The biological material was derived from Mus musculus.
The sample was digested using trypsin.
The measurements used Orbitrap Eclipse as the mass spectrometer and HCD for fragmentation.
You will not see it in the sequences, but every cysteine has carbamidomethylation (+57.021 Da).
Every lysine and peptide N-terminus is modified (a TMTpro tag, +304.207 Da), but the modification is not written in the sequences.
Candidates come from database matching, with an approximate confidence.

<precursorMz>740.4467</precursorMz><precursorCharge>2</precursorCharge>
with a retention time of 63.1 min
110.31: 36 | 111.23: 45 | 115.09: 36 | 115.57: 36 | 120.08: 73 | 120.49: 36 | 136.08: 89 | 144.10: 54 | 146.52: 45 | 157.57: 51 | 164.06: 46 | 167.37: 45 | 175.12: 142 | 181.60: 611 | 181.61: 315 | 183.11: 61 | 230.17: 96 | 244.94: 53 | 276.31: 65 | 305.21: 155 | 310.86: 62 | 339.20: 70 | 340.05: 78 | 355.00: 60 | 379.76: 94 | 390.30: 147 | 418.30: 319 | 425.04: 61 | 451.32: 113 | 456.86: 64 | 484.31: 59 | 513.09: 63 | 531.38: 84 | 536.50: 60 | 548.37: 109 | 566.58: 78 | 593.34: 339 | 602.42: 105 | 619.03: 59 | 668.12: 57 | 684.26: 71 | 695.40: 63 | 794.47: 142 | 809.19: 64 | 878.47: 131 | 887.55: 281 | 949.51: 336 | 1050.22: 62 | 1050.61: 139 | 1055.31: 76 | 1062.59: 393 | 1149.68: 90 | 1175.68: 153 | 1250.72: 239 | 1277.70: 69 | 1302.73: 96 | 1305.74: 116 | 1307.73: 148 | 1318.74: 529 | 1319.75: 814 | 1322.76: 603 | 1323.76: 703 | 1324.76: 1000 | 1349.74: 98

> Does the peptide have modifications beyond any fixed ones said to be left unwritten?
The answer is no.

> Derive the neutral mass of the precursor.
The value is 1478.879 Da, the product of (m/z − 1.00728) and 2.

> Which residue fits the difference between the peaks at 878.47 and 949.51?
That is a gap of 71.04, so it matches alanine (A) (residue mass 71.04).

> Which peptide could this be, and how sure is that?
LLAGVEYVVGR
Reliability: confident

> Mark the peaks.
175.12: y1; 593.34: y5; 878.47: y8; 949.51: y9; 1062.59: y10; 418.30: b1; 531.38: b2; 602.42: b3; 887.55: b6; 1050.61: b7; 1149.68: b8; 390.30: a1; 136.08: Imm-Y; 305.21: whole tag

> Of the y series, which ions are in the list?
y1, y5, y8, y9 and y10.

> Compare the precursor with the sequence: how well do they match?
With a calculated m/z of 740.4464, the error comes to +0.5 ppm.